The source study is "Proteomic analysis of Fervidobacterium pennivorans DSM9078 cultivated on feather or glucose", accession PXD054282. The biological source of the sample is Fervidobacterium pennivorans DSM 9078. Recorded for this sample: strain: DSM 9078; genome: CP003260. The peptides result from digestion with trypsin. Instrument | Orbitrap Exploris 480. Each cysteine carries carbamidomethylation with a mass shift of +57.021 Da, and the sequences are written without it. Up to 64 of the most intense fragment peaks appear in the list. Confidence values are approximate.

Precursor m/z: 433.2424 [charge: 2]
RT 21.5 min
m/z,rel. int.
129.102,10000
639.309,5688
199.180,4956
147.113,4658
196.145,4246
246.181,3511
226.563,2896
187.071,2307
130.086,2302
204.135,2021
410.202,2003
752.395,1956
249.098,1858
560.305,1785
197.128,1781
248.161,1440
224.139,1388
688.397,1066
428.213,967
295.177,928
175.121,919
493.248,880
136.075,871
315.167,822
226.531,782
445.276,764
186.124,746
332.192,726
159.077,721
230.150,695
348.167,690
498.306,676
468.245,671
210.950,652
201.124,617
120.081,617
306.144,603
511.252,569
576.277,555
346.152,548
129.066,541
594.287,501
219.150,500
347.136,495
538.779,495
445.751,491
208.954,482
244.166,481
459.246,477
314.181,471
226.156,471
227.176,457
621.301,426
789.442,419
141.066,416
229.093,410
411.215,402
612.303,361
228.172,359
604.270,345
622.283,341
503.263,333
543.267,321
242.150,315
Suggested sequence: IIGNGYTK
Probability: 99%
Other possibilities: none close
Chemical formula: C39H64N10O12
Calculated mass: 864.4705 Da
Share of listed intensity explained: 42%
Bond coverage: 5 of 7
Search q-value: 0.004
Taxon: Fervidobacterium pennivorans
Annotation:
mz,ion
129.10,y1-H2O
639.31,y6
199.18,a2
147.11,y1
130.09,y1-NH3
752.40,y7
248.16,y2
136.08,imm. Y
230.15,y2-H2O
468.25,y4
227.18,b2
621.30,y6-H2O
229.09,int GNG
622.28,y6-NH3